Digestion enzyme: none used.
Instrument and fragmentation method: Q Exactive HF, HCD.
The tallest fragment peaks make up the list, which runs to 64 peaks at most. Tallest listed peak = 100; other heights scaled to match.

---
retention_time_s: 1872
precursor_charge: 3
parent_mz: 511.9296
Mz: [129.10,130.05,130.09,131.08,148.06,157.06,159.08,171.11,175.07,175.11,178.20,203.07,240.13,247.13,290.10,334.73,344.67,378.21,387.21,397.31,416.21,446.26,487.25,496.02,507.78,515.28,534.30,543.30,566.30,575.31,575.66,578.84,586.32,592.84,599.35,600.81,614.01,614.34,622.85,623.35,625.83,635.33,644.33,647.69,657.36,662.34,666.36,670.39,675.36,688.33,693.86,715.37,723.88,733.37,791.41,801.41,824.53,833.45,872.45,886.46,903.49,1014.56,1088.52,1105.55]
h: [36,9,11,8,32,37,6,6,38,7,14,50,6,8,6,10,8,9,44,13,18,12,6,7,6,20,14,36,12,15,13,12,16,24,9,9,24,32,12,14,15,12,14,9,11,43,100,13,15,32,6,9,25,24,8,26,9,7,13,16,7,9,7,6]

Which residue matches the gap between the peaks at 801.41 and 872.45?
The observed gap, 71.04, agrees with the residue mass of alanine (A), 71.04.

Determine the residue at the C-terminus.
Residue: glutamate (E).

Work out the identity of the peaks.
  130.05 y1-H2O+
  131.08 internal AS-CO
  148.06 y1+
  159.08 internal AS
  171.11 internal AV
  175.07 a2+
  203.07 b2+
  247.13 y2+
  290.10 b3+
  344.67 b6++
  416.21 internal ASEK
  446.26 y4+
  566.30 y10++
  575.31 y5+
  622.85 y11++
  623.35 y11++ iso1
  635.33 b12-H2O++
  644.33 b12++
  657.36 y12-H2O++
  662.34 y6+
  666.36 y12++
  688.33 b6+
  693.86 b13++
  715.37 y7-H2O+
  723.88 y13++
  733.37 y7+
  801.41 b7+
  872.45 b8+
  1088.52 b10+

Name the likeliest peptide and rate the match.
SDSIRELASEKAVE (0.99)

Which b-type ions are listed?
b2, b3, b6, b7, b8, b10, b12 and b13.

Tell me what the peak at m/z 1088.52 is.
The ion at m/z 1088.52 is b10+, corresponding to the first 10 residues (SDSIRELASE), charge 1+.

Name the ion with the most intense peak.
The signal at m/z 666.36 corresponds to y12++, namely the last 12 residues (SIRELASEKAVE), charge 2+.